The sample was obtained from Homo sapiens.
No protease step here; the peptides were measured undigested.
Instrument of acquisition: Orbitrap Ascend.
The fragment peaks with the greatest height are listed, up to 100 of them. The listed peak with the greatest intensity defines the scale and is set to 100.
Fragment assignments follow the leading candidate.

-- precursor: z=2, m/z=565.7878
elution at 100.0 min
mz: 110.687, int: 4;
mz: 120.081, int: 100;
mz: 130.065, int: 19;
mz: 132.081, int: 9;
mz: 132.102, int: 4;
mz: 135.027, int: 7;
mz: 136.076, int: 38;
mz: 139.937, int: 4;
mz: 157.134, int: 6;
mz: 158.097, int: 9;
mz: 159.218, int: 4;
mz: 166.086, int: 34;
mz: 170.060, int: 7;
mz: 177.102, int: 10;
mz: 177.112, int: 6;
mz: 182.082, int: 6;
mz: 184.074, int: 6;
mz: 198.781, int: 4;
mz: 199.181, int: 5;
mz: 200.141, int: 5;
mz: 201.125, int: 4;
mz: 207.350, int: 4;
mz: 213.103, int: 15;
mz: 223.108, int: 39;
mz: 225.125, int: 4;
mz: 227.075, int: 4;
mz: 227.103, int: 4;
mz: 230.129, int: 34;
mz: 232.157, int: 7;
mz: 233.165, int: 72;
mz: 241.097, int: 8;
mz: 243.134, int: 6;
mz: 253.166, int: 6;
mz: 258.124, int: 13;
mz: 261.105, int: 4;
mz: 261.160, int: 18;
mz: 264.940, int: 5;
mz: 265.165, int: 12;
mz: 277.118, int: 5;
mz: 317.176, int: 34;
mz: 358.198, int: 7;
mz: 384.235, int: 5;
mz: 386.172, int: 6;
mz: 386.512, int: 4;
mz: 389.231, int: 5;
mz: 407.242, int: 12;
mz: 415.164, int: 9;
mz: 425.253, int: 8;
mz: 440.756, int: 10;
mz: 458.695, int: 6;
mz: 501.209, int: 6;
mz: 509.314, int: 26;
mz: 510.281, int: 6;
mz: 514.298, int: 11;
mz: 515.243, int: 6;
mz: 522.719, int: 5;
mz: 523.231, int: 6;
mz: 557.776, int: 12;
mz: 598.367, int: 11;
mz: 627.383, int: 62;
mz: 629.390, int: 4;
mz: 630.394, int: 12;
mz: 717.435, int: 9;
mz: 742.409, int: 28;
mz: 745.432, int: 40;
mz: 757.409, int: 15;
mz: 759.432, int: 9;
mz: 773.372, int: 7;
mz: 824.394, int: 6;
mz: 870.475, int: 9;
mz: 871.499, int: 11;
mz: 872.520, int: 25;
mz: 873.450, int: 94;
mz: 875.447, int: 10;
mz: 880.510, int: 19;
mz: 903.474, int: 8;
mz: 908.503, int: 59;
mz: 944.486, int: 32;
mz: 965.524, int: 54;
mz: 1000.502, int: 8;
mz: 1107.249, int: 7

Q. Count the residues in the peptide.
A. The peptide is 9 residues long.

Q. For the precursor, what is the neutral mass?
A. 1129.561 Da [(m/z − 1.00728) × 2].

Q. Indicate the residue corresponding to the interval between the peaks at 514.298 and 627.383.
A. Delta = 113.085; match: leucine or isoleucine (L/I) (residue mass 113.084).

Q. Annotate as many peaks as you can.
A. [(132.102, "y1"), (358.198, "y3"), (514.298, "y4"), (627.383, "y5"), (742.409, "y6"), (873.450, "y7"), (944.486, "y8"), (258.124, "b2"), (773.372, "b6"), (243.134, "y2-H2O"), (230.129, "a2")]

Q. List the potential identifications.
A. WAMDLRPEL - 99%
Apparently also in the isolation window: VQRLTFYGF, charge 2, m/z 565.80; its peaks: y1 166.086, y2 223.108, b3 384.235, y3 386.172, b5 598.367, b6 745.432, y7 903.474, b7 908.503, b8 965.524